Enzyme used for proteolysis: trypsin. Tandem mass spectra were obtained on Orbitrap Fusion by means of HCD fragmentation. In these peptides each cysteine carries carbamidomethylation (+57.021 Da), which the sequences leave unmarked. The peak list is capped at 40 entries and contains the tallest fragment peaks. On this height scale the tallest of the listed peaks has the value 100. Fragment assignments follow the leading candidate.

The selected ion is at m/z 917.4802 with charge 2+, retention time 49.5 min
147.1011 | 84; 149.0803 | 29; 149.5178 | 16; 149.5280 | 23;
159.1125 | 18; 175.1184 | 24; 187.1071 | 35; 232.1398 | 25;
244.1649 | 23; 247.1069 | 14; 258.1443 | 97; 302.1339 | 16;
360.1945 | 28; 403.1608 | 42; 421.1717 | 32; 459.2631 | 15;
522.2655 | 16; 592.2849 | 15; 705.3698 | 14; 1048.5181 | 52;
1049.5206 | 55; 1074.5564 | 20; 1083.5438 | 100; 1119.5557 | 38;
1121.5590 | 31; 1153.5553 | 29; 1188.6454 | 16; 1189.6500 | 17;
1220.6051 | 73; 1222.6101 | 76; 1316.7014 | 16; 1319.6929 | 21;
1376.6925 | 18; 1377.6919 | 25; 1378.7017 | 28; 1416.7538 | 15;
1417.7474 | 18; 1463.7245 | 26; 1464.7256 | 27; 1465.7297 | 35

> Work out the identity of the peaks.
175.1184 -> y1; 232.1398 -> y2; 592.2849 -> y5; 705.3698 -> y6; 1048.5181 -> y10; 1119.5557 -> y11; 1220.6051 -> y12; 1376.6925 -> y14; 1463.7245 -> y15; 187.1071 -> b2; 258.1443 -> b3; 159.1125 -> a2; 1049.5206 -> y10 M+1; 1377.6919 -> y14 M+1; 1378.7017 -> y14 M+2; 1464.7256 -> y15 M+1; 1465.7297 -> y15 M+2

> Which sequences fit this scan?
SVALSGVTAGNTALCTVGR (almost certain)